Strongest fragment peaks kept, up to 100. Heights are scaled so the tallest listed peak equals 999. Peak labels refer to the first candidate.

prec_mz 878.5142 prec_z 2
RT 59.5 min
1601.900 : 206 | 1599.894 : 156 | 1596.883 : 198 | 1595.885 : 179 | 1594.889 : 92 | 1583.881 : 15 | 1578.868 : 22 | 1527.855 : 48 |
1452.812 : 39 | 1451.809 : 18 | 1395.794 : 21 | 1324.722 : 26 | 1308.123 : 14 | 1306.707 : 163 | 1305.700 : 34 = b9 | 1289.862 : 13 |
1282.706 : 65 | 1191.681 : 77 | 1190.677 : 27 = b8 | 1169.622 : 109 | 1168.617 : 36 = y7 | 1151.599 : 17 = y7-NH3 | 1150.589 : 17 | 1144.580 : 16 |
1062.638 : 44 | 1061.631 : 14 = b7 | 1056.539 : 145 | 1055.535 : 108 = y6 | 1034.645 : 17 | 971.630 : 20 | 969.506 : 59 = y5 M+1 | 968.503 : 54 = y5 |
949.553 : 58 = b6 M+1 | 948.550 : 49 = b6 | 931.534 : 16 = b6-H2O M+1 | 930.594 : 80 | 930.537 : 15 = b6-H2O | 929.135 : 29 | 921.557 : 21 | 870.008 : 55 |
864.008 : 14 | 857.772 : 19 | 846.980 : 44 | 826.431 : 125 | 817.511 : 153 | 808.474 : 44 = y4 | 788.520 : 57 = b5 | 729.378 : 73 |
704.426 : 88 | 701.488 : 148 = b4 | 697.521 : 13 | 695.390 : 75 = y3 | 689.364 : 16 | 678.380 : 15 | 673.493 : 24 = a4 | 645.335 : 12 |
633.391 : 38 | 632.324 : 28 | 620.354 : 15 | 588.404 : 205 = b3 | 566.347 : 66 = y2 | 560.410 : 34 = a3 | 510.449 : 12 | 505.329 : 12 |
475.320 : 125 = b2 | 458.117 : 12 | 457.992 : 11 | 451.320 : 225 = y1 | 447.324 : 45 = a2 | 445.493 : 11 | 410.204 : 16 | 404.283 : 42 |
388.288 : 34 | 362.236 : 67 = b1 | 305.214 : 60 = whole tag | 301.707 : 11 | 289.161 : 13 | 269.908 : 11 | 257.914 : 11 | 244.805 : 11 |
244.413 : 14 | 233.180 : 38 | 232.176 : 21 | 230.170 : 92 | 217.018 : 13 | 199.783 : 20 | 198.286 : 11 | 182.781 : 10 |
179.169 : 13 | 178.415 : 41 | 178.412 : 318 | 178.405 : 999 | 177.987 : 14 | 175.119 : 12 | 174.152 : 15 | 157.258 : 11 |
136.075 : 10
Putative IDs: {"[+304.2071]-GLLLSC[+57.0215]IEDK[+304.2071]": "firm, 99%"}
Theoretical neutral mass: 1755.0098 Da; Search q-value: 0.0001; From protein: 2-oxoisovalerate dehydrogenase subunit beta, mitochondrial (BCKDHB, P21953); Measured neutral mass: 1755.014 Da

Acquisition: Species of origin: Homo sapiens. The digestion used trypsin. Fragment spectra were generated by HCD and measured on Orbitrap Fusion Lumos.